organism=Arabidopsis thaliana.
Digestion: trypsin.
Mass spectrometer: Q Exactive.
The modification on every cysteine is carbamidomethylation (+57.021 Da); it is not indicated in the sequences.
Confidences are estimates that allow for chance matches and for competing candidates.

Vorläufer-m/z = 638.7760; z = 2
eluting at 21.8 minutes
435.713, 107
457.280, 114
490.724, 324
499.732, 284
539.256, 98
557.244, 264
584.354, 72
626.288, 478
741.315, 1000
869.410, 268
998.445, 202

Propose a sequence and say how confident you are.
* YDEKDSSYNR	0.99

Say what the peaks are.
* 741.315 = y6
* 626.288 = y5
* 490.724 = y8-H2O^2+
* 499.732 = y8^2+
* 869.410 = y7
* 557.244 = y9^2+
* 998.445 = y8
* 539.256 = y4

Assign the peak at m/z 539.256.
For m/z 539.256, the assignment is y4: the last 4 residues (SYNR), charge 1+.